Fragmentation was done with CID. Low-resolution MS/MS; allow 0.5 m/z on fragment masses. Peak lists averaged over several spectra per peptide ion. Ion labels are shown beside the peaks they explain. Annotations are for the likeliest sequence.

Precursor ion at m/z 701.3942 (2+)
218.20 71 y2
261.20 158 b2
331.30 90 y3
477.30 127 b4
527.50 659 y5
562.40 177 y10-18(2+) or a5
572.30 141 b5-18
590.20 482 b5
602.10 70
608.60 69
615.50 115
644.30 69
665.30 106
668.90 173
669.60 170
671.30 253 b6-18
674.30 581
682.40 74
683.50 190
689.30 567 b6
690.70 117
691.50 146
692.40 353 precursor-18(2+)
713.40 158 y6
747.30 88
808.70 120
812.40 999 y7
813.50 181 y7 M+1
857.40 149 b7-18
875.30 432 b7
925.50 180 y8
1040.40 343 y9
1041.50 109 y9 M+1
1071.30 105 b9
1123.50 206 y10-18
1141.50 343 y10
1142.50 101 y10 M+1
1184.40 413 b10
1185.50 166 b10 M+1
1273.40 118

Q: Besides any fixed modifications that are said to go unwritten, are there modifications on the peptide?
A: Yes, as follows: oxidation on M1.

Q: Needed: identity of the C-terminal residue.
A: It is lysine (K).

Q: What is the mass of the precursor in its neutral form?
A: Applying (m/z − 1.00728) × 2 yields 1400.774 Da.

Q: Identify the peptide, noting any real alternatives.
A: M[Oxidation]LTDIVWPVIAK (confidence 99%)

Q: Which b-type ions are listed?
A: b2, b4, b5, b6, b7, b9 and b10.